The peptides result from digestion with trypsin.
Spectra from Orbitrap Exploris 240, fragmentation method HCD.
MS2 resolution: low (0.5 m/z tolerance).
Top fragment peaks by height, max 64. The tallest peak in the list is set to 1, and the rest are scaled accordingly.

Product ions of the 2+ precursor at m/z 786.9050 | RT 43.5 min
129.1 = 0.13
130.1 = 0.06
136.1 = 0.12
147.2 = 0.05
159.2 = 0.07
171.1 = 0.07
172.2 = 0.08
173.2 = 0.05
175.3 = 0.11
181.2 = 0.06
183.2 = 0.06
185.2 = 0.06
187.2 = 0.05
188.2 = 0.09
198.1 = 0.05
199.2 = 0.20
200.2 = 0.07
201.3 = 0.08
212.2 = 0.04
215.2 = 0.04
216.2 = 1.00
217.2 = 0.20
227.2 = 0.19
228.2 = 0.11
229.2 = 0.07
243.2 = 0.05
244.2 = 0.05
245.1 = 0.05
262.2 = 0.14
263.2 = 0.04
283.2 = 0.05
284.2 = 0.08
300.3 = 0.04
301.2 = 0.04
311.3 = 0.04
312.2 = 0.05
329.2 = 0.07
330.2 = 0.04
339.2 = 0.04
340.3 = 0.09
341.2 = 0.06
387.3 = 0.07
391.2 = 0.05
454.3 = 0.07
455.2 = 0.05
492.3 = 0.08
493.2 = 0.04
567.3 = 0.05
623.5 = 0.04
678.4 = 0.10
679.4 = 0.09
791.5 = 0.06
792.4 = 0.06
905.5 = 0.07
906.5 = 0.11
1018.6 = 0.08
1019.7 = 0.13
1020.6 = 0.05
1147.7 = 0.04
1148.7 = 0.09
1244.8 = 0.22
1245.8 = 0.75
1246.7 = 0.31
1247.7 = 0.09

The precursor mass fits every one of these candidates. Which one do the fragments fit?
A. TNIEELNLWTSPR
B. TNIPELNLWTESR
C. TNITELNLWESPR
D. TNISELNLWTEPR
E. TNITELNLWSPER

It is B, TNIPELNLWTESR. b and y ions matched: 5 for A, 13 for B, 5 for C, 5 for D and 5 for E.

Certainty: very strong
Ion assignments:
| m/z | ion |
|---|---|
| 159.2 | imm(W) |
| 175.3 | y1+ |
| 188.2 | a2+ |
| 198.1 | b2-H2O+ |
| 199.2 | b2-NH3+ |
| 216.2 | b2+ |
| 262.2 | y2+ |
| 311.3 | b3-H2O+ |
| 312.2 | b3-NH3+ |
| 329.2 | b3+ |
| 391.2 | y3+ |
| 492.3 | y4+ |
| 678.4 | y5+ |
| 791.5 | y6+ |
| 905.5 | y7+ |
| 1018.6 | y8+ |
| 1147.7 | y9+ |
| 1244.8 | y10+ |